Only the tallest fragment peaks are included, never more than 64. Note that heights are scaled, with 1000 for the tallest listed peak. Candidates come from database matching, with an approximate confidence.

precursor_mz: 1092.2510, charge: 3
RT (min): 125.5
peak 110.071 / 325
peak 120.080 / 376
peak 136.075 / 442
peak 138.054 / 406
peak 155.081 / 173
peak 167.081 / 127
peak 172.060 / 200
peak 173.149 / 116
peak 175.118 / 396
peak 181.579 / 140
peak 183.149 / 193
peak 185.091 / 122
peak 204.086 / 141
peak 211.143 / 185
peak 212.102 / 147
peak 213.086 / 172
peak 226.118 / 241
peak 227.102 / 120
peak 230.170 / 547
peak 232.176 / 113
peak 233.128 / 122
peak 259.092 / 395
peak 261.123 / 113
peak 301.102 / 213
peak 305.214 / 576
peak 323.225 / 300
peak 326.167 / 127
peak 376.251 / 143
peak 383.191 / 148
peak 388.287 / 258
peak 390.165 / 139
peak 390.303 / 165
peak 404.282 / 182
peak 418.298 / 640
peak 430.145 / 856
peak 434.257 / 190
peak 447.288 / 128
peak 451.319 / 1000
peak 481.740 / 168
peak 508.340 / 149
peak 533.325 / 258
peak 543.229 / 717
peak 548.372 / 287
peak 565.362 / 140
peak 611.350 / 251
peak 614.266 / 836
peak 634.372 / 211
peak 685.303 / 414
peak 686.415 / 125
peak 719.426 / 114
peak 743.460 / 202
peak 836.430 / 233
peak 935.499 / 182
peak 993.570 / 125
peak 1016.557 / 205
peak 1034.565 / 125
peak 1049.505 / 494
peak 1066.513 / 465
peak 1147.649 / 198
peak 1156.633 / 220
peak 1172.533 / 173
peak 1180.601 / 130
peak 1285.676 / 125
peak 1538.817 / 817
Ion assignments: 136.075 -> immonium Y | 175.118 -> y1+ | 305.214 -> cleaved tag | 383.191 -> int. PGVE | 434.257 -> b1+ | 533.325 -> b2+ | 634.372 -> b3+ | 836.430 -> b5+ | 993.570 -> y8+ | 1049.505 -> b8-H2O+ | 1156.633 -> y9+ | 1180.601 -> b9+ | 1285.676 -> y10+ | 1538.817 -> y13+
Likeliest peptide: (tmtpro)-EVTSDSGSIVVSGLTPGVEYTYTIQVLR (confidence 90%)
Elemental formula: C139[13C]7H237N33[15N]2O49; Calculated mass: 3273.7305 Da; Backbone bonds with an ion: 10 of 27; Protein match: Fibronectin (Fn1, P11276); Residues the ladder does not order: S4-D5, S6-I9, V10-T15, P16-V18, T21-L27

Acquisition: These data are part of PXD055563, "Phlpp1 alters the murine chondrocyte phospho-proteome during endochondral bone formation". The analysed material came from Mus musculus. Cleaved with trypsin. The experiment used Orbitrap Fusion Lumos as its mass spectrometer.